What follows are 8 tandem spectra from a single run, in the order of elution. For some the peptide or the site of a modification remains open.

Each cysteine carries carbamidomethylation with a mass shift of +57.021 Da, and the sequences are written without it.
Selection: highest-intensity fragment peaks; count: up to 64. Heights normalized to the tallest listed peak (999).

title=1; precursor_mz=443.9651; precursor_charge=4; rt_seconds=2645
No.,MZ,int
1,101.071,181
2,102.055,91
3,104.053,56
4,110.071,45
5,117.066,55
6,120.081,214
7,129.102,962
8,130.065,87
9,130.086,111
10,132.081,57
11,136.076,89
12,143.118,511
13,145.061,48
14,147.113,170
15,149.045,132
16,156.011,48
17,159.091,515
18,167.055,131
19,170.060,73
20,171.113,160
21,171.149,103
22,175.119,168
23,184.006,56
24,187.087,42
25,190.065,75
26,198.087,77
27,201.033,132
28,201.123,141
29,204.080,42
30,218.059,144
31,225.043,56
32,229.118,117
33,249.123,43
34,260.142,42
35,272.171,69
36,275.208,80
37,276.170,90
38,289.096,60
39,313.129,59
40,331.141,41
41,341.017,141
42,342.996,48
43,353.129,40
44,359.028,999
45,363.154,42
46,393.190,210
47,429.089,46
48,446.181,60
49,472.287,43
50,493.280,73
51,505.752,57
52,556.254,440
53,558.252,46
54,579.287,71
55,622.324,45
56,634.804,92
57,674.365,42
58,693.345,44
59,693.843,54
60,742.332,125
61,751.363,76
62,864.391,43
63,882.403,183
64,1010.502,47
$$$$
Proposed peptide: GCAVVEFKMEESMKK
Assignment confidence: 0.99
Lower-ranked matches: nothing close
Modifications: only the fixed ones; From protein: Heterogeneous nuclear ribonucleoprotein M (HNRNPM, P52272); Location: 113-127; Neutral mass: 1771.831 Da
Matched peaks: 129.102 (y1-H2O+) | 120.081 (imm F) | 882.403 (y7+) | 147.113 (y1+) | 218.059 (b2+) | 130.086 (y1-NH3+) | 634.804 (y10-H2O++) | 102.055 (imm E) | 275.208 (y2+) | 751.363 (y6+) | 190.065 (a2+) | 493.280 (y4+) | 579.287 (y9++) | 289.096 (b3+) | 505.752 (y8++) | 104.053 (imm M) | 693.843 (y11++ isotope) | 1010.502 (y8+) | 622.324 (y5+) | 693.345 (y11++) | 864.391 (y7-H2O+)

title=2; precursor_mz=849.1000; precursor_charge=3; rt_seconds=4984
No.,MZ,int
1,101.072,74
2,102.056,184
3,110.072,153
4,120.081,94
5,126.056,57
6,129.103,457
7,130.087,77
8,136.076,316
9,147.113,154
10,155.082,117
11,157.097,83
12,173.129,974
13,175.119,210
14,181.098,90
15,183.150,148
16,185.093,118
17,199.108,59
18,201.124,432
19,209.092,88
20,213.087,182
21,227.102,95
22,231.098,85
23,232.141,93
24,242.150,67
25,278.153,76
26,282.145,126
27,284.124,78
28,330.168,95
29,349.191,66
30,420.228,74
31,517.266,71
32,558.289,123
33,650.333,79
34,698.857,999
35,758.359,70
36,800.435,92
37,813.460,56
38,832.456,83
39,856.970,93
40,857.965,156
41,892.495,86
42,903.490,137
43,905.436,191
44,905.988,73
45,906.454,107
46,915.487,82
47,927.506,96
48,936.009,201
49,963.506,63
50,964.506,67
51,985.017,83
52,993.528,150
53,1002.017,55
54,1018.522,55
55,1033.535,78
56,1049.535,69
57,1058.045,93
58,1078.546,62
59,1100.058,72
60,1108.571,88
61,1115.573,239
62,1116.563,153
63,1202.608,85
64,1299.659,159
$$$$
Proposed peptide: SLETEN(deam)SALQLQVTEREEVRGR
Assignment confidence: 0.90
Lower-ranked matches: nothing close
Modifications: deamidation on N6; From protein: Lamin-B1 (LMNB1, P20700); Location: 52-73; Neutral mass: 2544.278 Da
Matched peaks: 173.129 (a2+) | 201.124 (b2+) | 175.119 (y1+) | 936.009 (y16++) | 102.056 (imm E) | 993.528 (y17++) | 927.506 (y16-NH3++) | 330.168 (b3+) | 232.141 (y2+) | 856.970 (y14++) | 1058.045 (y18++) | 800.435 (y13++) | 1108.571 (y19++) | 892.495 (y15++) | 985.017 (y17-NH3++) | 101.072 (imm Q) | 1100.058 (y19-NH3++) | 1049.535 (y18-NH3++)

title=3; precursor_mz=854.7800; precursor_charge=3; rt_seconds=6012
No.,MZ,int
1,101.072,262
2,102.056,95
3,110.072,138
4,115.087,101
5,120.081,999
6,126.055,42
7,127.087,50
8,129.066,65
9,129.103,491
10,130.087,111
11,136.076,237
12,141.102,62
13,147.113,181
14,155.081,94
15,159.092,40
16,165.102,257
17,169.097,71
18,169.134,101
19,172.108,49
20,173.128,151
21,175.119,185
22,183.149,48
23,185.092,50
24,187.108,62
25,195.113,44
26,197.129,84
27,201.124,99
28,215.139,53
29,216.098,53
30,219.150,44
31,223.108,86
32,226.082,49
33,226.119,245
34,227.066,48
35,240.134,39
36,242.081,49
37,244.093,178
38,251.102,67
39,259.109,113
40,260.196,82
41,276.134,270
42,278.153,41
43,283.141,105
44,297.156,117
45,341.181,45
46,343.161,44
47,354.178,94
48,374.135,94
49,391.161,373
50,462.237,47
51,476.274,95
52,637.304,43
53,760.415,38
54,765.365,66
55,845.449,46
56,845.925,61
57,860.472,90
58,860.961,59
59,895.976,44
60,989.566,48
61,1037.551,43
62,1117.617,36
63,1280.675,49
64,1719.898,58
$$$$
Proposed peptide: FQDVGPQAPVGSVYQKTNAVSEIK
Assignment confidence: 0.90
Lower-ranked matches: nothing close
Modifications: none; From protein: Drebrin-like protein (DBNL, Q9UJU6); Location: 149-172; Neutral mass: 2561.318 Da
Matched peaks: 120.081 (imm F) | 129.103 (y1-H2O+) | 391.161 (b3+) | 276.134 (b2+) | 101.072 (imm Q) | 226.119 (internal PQ) | 136.076 (imm Y) | 147.113 (y1+) | 244.093 (internal QD) | 297.156 (internal PQA) | 259.109 (b2-NH3+) | 130.087 (y1-NH3+) | 283.141 (internal GPQ) | 169.134 (internal PV-CO) | 476.274 (y4+) | 102.056 (imm E) | 155.081 (internal GP) | 374.135 (b3-NH3+) | 354.178 (internal GPQA) | 860.472 (y16++) | 197.129 (internal PV) | 260.196 (y2+) | 169.097 (internal AP) | 187.108 (internal SV) | 141.102 (internal AP-CO) | 1719.898 (y16+) | 216.098 (internal TN) | 127.087 (internal GP-CO) | 1280.675 (y11+) | 989.566 (y9+) | 341.181 (internal PVGS) | 343.161 (internal QDV) | 895.976 (y17++) | 760.415 (y7+) | 1117.617 (y10+)

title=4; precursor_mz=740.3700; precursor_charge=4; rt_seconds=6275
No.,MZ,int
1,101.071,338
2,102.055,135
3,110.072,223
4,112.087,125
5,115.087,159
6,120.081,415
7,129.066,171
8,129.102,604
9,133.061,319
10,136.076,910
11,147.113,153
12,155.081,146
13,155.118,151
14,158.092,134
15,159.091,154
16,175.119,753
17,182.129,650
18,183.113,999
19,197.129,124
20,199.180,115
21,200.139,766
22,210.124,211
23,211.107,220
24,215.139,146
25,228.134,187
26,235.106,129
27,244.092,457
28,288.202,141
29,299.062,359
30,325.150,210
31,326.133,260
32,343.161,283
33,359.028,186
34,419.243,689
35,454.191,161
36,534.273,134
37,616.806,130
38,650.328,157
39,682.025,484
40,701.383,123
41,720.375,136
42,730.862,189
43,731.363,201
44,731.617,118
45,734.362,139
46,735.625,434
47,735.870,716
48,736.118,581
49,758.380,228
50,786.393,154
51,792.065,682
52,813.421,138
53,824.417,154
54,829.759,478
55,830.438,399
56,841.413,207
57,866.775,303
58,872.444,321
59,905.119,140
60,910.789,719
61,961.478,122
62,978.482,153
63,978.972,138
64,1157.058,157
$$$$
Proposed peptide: QVDQLTN(deam)DKARVEVERDNLAEDIMR
Assignment confidence: 0.55
Lower-ranked matches: QVDQ(deam)LTNDKARVEVERDNLAEDIMR [0.30]
From protein: Vimentin (VIM, P08670); Location: 160-184; Neutral mass: 2957.451 Da
Matched peaks, taking the likeliest candidate: 200.139 (a2+) | 175.119 (y1+) | 735.870 (parent-H2O++++) | 419.243 (y3+) | 736.118 (parent-NH3++++) | 682.025 (y17+++) | 101.071 (a1+) | 343.161 (b3+) | 326.133 (b3-NH3+) | 211.107 (b2-NH3+) | 210.124 (y3++) | 325.150 (b3-H2O+) | 731.363 (y12++ isotope) | 730.862 (y12++) | 228.134 (b2+) | 454.191 (b4-NH3+) | 720.375 (y18+++) | 102.055 (imm E) | 158.092 (y1-NH3+) | 534.273 (y4+) | 616.806 (y10++) | 112.087 (imm R-NH3) | 961.478 (y8+)

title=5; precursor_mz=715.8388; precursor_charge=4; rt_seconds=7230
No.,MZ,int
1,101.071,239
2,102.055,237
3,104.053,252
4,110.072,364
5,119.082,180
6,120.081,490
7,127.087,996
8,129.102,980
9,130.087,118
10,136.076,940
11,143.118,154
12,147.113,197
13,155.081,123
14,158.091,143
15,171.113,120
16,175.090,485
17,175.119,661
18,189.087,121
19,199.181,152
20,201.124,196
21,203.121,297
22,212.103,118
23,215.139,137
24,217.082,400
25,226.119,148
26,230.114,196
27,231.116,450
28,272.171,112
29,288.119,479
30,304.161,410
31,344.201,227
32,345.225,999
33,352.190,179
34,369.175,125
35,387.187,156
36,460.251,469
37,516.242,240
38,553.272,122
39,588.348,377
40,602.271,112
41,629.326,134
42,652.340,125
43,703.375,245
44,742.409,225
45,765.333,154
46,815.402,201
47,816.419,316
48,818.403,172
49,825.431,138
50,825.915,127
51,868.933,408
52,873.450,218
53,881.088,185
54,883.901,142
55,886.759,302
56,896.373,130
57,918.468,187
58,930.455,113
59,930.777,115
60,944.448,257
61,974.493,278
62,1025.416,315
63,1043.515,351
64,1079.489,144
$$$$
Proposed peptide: AMQDRYMEVSGNLRDLYDDKDGLR
Assignment confidence: 0.99
Lower-ranked matches: nothing close
Modifications: none; From protein: Splicing factor 3A subunit 3 (SF3A3, Q12874); Location: 45-68; Neutral mass: 2859.326 Da
Matched peaks: 345.225 (y3+) | 136.076 (imm Y) | 175.119 (y1+) | 175.090 (a2+) | 460.251 (y4+) | 868.933 (y15++) | 588.348 (y5+) | 816.419 (y14-H2O++) | 1025.416 (b8+) | 886.759 (y22+++) | 104.053 (imm M) | 703.375 (y6+) | 101.071 (imm Q) | 102.055 (imm E) | 918.468 (y16++) | 352.190 (y6++) | 818.403 (y7+) | 765.333 (b6+) | 143.118 (internal GL-CO) | 1079.489 (b18++) | 158.091 (y1-NH3+) | 883.901 (b15++) | 896.373 (b7+) | 171.113 (internal GL) | 602.271 (b5+)

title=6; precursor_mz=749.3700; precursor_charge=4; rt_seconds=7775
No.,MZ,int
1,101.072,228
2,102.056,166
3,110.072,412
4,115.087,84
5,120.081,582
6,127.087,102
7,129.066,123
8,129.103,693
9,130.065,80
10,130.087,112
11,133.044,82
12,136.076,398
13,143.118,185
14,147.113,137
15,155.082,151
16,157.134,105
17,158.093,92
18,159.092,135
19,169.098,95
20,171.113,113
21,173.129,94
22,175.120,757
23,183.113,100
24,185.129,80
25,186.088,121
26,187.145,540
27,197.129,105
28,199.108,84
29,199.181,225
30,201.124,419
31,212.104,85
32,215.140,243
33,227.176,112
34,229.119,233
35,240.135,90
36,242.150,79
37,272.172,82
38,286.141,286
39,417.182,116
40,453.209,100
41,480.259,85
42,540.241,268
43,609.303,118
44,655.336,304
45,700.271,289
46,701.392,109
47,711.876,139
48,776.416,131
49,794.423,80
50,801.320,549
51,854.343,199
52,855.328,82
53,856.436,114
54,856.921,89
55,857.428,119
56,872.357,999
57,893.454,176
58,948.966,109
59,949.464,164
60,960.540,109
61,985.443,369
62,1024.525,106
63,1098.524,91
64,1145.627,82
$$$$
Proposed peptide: TLAGHEGKVMGLDISSDGQLIATCSYDR
Assignment confidence: 0.90
Lower-ranked matches: nothing close
Modifications: only the fixed ones; From protein: U4/U6 small nuclear ribonucleoprotein Prp4 (PRPF4, O43172); Location: 487-514; Neutral mass: 2993.451 Da
Matched peaks: 872.357 (y7+) | 175.120 (y1+) | 801.320 (y6+) | 187.145 (a2+) | 201.124 (internal IS) | 110.072 (imm H) | 136.076 (imm Y) | 985.443 (y8+) | 655.336 (b13++) | 700.271 (y5+) | 286.141 (internal GLD) | 540.241 (y4+) | 215.140 (b2+) | 229.119 (internal LD) | 101.072 (imm Q) | 199.181 (internal LI-CO) | 854.343 (y7-H2O+) | 143.118 (internal GL-CO) | 102.056 (imm E) | 949.464 (b19++ isotope) | 711.876 (b14++) | 776.416 (b8-H2O+) | 129.066 (internal AG) | 186.088 (internal GQ) | 609.303 (b6+) | 417.182 (internal MGLD) | 856.436 (b17++) | 171.113 (internal GL) | 227.176 (internal LI) | 948.966 (b19++) | 1024.525 (b10+) | 197.129 (b2-H2O+) | 157.134 (internal LA-CO) | 453.209 (y3+) | 183.113 (internal IS-H2O) | 173.129 (internal IS-CO) | 158.093 (y1-NH3+) | 1098.524 (y9+) | 480.259 (b5+) | 133.044 (imm C(cam)) | 855.328 (y7-NH3+) | 185.129 (internal LA) | 794.423 (b8+) | 242.150 (internal QL)

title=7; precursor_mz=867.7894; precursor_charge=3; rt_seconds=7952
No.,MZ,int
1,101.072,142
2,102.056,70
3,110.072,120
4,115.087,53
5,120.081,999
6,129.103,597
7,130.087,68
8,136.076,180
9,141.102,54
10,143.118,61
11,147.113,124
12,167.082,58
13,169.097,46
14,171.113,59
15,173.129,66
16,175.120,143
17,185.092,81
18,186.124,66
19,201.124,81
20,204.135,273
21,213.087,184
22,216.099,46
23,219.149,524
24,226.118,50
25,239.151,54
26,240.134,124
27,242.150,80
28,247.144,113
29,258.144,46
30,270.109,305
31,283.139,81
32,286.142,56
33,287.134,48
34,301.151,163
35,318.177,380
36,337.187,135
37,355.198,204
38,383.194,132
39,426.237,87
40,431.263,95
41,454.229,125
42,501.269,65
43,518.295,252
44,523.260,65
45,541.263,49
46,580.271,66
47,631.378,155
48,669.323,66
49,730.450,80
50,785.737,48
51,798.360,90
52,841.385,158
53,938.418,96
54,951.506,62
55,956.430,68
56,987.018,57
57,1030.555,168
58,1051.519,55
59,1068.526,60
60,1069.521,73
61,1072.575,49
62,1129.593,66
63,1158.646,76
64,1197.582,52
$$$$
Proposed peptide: VFPN(deam)GLASQEGTIQKGNEVLSINGK
Assignment confidence: 0.98
Lower-ranked matches: nothing close
Modifications: deamidation on N4; From protein: Pro-interleukin-16 (IL16, Q14005); Location: 1144-1168; Neutral mass: 2600.346 Da
Matched peaks: 120.081 (imm F) | 129.103 (y1-H2O+) | 219.149 (a2+) | 318.177 (y3+) | 270.109 (internal PN(deam)G) | 204.135 (y2+) | 518.295 (y5+) | 213.087 (internal PN(deam)) | 1030.555 (y10+) | 301.151 (y3-NH3+) | 631.378 (y6+) | 101.072 (imm Q) | 383.194 (internal PN(deam)GL) | 454.229 (internal PN(deam)GLA) | 147.113 (y1+) | 247.144 (b2+) | 431.263 (y4+) | 185.092 (internal PN(deam)-CO) | 201.124 (internal LS) | 730.450 (y7+) | 242.150 (internal IQ) | 1158.646 (y11+) | 102.056 (imm E) | 130.087 (y1-NH3+) | 186.124 (y2-H2O+) | 173.129 (internal LS-CO) | 1129.593 (y22++) | 501.269 (y5-NH3+) | 951.506 (y18++) | 143.118 (internal GL-CO) | 171.113 (internal GL) | 987.018 (y19++) | 286.142 (internal N(deam)GL) | 541.263 (internal PN(deam)GLAS) | 287.134 (internal ASQ) | 216.099 (internal SQ)

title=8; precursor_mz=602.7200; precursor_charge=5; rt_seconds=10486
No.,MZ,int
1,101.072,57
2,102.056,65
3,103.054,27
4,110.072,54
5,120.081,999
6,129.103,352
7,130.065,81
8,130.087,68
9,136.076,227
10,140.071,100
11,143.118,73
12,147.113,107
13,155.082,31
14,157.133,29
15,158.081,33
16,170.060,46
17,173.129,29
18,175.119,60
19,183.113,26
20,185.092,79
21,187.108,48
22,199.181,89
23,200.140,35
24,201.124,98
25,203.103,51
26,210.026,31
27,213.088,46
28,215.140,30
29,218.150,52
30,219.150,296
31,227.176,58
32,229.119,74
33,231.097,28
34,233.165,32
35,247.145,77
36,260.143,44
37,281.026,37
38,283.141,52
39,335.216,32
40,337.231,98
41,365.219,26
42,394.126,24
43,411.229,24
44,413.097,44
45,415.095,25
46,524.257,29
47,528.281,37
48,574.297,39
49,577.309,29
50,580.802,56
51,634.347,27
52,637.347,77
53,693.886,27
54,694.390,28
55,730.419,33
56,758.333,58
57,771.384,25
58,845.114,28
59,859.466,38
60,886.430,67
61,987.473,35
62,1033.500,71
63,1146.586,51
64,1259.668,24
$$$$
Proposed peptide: FVETPGQKYKETDLLILFKDDYFAK selected as M+1
Assignment confidence: 0.90
Lower-ranked matches: nothing close
Modifications: none; From protein: Lupus La protein (SSB, P05455); Location: 167-191; Neutral mass: 3008.564 Da (M+1 peak)
Matched peaks: 120.081 (imm F) | 129.103 (y1-H2O+) | 219.150 (a2+) | 136.076 (imm Y) | 147.113 (y1+) | 201.124 (y2-NH3+) | 199.181 (internal LL-CO) | 247.145 (b2+) | 229.119 (internal VE) | 1033.500 (y8+) | 130.087 (y1-NH3+) | 886.430 (y7+) | 102.056 (imm E) | 227.176 (internal LL) | 758.333 (y6+) | 101.072 (imm Q) | 283.141 (internal PGQ) | 218.150 (y2+) | 1146.586 (y9+) | 203.103 (internal ET-CO) | 213.088 (internal ET-H2O) | 574.297 (internal PGQKY) | 528.281 (y4+) | 200.140 (y2-H2O+) | 155.082 (internal PG) | 231.097 (internal ET) | 365.219 (y3+) | 183.113 (y3++) | 1259.668 (y10+) | 394.126 (internal DDY)

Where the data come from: The sample was prepared from Homo sapiens. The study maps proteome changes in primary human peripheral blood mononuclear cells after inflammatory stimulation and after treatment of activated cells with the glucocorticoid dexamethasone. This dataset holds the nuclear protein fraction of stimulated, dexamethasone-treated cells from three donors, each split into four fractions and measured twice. Primary PBMCs stimulated and dexamethasone-treated; nuclear proteins extracted and fractionated into four fractions; shotgun LC-MS/MS on a Q Exactive. Sample details: material: peripheral blood mononuclear cells; treatment: inflammatory stimulation plus dexamethasone; extract: nuclear proteins; method: Q Exactive LC-MS/MS. The protein sample was treated with trypsin for digestion. Fragmentation method: HCD.